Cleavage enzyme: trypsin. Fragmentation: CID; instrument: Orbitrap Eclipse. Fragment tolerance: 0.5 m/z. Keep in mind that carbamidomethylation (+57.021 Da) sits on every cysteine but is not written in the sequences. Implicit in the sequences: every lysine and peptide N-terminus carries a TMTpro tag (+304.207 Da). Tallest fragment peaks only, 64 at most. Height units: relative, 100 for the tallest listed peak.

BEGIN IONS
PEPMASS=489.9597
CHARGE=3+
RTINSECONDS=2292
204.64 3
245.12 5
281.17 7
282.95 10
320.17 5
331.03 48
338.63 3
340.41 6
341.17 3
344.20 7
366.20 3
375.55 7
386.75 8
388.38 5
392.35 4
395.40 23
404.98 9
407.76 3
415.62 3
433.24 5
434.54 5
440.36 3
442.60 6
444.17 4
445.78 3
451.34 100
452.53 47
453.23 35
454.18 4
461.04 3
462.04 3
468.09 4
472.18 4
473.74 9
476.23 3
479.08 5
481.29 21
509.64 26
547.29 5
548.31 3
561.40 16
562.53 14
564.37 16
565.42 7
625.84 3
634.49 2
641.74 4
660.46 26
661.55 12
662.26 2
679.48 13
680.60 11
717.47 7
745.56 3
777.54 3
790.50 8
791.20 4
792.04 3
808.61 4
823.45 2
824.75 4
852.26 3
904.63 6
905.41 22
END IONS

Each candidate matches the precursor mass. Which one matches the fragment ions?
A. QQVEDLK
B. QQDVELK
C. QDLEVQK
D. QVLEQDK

A fits best.

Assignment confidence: 99%
Identified fragments: y2++ at 282.95 | b3++ at 331.03 | b4++ at 395.40 | y4++ at 404.98 | b1 at 433.24 | y1 at 451.34 | b5++ at 453.23 | b6++ or y6-H2O++ at 509.64 | b2 at 561.40 | y2 at 564.37 | y2 isotope at 565.42 | b3 at 660.46 | b3 isotope at 661.55 | y3 at 679.48 | y4-H2O at 790.50 | y4 at 808.61 | b5 at 904.63